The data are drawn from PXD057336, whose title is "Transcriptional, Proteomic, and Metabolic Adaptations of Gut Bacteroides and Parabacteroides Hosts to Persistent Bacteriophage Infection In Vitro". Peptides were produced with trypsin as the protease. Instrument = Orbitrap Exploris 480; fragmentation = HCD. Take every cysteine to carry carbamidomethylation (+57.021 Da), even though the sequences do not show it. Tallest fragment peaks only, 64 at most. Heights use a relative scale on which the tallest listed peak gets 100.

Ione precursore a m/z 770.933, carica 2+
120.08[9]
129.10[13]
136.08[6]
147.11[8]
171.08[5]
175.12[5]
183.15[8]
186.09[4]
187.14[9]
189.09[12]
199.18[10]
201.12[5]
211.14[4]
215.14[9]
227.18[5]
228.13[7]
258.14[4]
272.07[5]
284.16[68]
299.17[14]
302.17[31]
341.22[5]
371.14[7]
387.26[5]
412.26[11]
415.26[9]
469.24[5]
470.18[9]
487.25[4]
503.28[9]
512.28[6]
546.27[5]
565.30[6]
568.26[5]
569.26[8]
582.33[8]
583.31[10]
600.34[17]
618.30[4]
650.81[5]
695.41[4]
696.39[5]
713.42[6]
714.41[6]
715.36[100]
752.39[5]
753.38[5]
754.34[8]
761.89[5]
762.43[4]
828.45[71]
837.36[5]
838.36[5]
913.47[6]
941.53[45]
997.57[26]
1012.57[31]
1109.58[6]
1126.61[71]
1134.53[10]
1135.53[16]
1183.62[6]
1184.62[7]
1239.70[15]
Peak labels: 147.11 = y1 +K | 503.28 = y4 +QEV | 715.36 = y6 +PD | 828.45 = y7 +L | 941.53 = y8 +I | 1012.57 = y9 +A | 1126.61 = y10 +N | 1239.70 = y11 +I | 189.09 = b2 +ST | 302.17 = b3 +L | 415.26 = b4 +I | 600.34 = b6 +NA | 713.42 = b7 +I | 129.10 = y1-H2O | 1109.58 = y10-NH3 | 171.08 = b2-H2O | 284.16 = b3-H2O | 512.28 = b5-NH3 | 582.33 = b6-H2O | 583.31 = b6-NH3 | 695.41 = b7-H2O | 696.39 = b7-NH3 | 387.26 = a4 | 762.43 = parent-NH3²⁺ | 183.15 = LP-CO internal | 186.09 = NA internal | 187.14 = TL-CO internal | 199.18 = LI-CO internal | 211.14 = LP internal | 215.14 = TL internal | 227.18 = LI internal | 228.13 = IN internal | 299.17 = INA internal | 341.22 = LIN internal | 412.26 = LINA internal | 569.26 = PDQEV internal
Proposed sequence: STLINAILPDQEVK, probability 98%
Molecular formula: C68H117N17O23; Theoretical neutral mass: 1539.8508 Da; Explained intensity: 77%; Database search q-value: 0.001; Protein's organism: Bacteroides intestinalis; Order taken from the database: S1-T2, P9-D10, Q11-V13